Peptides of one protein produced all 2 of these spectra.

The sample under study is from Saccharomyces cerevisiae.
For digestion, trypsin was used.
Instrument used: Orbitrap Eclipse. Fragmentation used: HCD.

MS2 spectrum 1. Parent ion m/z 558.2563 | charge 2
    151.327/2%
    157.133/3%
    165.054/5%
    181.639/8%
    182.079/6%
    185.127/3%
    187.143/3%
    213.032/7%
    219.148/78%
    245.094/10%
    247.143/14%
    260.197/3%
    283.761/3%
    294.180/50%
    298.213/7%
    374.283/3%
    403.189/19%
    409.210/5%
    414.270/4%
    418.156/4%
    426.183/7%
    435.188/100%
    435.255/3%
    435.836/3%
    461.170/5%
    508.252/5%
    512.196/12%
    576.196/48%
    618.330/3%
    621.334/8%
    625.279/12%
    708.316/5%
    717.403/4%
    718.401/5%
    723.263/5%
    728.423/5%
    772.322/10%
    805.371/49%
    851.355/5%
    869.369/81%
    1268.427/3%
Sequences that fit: {"FVPM[Oxidation]TDDFK": 0.99}
Peaks accounted for: a2 = 219.148, internal PM[Oxidation] = 245.094, b2 = 247.143, y2 = 294.180, y7-CH4SO++ = 403.189, y3 = 409.210, y7-H2O++ = 426.183, y7++ = 435.188, internal PM[Oxidation]TD = 461.170, internal PM[Oxidation]TDD = 576.196, y5 = 625.279, y6-CH4SO = 708.316, internal PM[Oxidation]TDDF = 723.263, y6 = 772.322, y7-CH4SO = 805.371, y7-H2O = 851.355, y7 = 869.369

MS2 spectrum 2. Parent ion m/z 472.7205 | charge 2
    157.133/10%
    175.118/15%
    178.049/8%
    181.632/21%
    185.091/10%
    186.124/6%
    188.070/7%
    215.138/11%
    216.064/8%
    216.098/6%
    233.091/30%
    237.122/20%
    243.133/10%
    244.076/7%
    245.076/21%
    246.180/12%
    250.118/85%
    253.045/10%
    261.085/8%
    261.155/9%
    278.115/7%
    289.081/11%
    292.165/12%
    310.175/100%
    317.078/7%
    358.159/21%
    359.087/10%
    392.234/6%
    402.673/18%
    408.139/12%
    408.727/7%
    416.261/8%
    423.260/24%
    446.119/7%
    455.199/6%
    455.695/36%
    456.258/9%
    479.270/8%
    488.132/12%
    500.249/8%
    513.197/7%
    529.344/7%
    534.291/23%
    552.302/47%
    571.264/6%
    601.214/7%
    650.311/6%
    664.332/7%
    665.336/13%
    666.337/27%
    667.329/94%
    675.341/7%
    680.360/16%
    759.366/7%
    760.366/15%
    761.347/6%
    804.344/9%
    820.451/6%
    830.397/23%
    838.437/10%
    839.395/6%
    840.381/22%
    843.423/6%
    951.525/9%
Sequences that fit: {"NYDEIYK": 0.99}
Peaks accounted for: internal EI-CO = 215.138, internal EI = 243.133, internal DE = 245.076, a2 = 250.118, b2-NH3 = 261.085, b2 = 278.115, y2-H2O = 292.165, y2 = 310.175, internal DEI = 358.159, internal YDE = 408.139, y3 = 423.260, y4-H2O = 534.291, y4 = 552.302, y5 = 667.329, y6 = 830.397

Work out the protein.
Endoplasmic reticulum transmembrane helix translocase (SPF1, P39986).

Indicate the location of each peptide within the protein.
NYDEIYK (620-626), FVPMTDDFK (1164-1172).

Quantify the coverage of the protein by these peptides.
They account for 16 of the protein's 1215 residues (1%).